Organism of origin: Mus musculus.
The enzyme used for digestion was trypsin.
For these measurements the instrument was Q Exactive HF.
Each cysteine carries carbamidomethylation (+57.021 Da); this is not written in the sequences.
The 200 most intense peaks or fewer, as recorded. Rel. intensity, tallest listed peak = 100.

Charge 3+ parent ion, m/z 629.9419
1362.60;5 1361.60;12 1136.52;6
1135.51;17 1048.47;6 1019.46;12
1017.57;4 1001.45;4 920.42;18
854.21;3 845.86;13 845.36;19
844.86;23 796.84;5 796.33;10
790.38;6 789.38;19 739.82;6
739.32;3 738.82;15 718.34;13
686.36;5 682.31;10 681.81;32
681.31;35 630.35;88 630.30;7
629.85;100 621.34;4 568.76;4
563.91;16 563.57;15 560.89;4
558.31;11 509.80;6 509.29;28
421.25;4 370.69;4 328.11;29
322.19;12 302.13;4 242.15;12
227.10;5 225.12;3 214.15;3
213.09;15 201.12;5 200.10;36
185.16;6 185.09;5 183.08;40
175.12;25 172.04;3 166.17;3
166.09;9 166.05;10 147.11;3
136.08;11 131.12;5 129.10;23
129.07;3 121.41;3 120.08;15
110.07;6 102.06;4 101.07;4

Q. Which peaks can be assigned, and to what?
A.
- 101.07: Imm-Q
- 102.06: Imm-E
- 110.07: Imm-H
- 120.08: Imm-F
- 175.12: y1
- 183.08: b2-NH3
- 185.09: internal PD-CO
- 200.10: b2
- 213.09: internal PD
- 227.10: internal PE
- 322.19: y2
- 328.11: internal PDD
- 421.25: y3
- 558.31: y4
- 563.57: y14³⁺
- 563.91: y14³⁺ iso1
- 681.31: y11²⁺
- 681.81: y11²⁺ iso1
- 682.31: y11²⁺ iso2
- 718.34: y5
- 738.82: y12²⁺
- 739.32: y12²⁺ iso1
- 739.82: y12²⁺ iso2
- 789.38: y6
- 790.38: y6 iso1
- 796.33: y13²⁺
- 796.84: y13²⁺ iso1
- 844.86: y14²⁺
- 845.36: y14²⁺ iso1
- 845.86: y14²⁺ iso2
- 920.42: y7
- 1048.47: y8
- 1135.51: y9
- 1136.52: y9 iso1
- 1361.60: y11
- 1362.60: y11 iso1

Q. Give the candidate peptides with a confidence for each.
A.
1) AQPDDPESQMACHVFR, probability 99%